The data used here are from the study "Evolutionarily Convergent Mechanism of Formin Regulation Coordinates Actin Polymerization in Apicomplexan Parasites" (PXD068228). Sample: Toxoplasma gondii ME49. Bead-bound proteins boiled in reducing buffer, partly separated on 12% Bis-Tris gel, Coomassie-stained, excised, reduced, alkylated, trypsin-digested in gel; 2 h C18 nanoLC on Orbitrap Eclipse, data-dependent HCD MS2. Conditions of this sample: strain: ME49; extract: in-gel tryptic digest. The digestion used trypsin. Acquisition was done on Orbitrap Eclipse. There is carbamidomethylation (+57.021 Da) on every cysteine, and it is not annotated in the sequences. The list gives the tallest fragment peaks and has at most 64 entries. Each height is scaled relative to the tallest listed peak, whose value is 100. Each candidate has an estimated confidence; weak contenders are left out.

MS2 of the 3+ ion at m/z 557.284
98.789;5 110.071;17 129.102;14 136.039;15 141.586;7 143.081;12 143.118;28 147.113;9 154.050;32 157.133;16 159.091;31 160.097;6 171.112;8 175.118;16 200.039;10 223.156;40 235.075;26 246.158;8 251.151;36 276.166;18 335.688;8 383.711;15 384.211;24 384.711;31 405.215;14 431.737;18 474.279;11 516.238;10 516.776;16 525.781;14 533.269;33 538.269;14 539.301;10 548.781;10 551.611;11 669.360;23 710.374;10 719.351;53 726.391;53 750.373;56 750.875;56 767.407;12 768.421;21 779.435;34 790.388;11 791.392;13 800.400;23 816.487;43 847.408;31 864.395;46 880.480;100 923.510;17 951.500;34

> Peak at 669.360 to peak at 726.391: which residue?
Difference 57.031, in line with glycine (G) (residue mass 57.021).

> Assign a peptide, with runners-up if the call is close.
{"AVSRPTGGPGAWQETR": "very high, 99%"}

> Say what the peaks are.
a2 = 143.118 | imm. W = 159.091 | imm. W iso1 = 160.097 | b2 = 171.112 | y1 = 175.118 | y2 = 276.166 | y3 = 405.215 | b10-H2O 2+ = 431.737 | y4-NH3 = 516.238 | y4 = 533.269 | prec-NH3 3+ = 551.611 | b7 = 669.360 | y5 = 719.351 | b8 = 726.391 | y14 2+ = 750.373 | y14 2+ iso1 = 750.875 | y6 = 790.388 | y15-NH3 2+ = 791.392 | y7 = 847.408 | b10 = 880.480 | a11 = 923.510 | b11 = 951.500

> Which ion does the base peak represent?
The ion at m/z 880.480 is b10, corresponding to the first 10 residues (AVSRPTGGPG), charge 1+.

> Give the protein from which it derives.
Corepressor complex CRC230 (CRC230, S8EVD3), residues 1793 to 1808.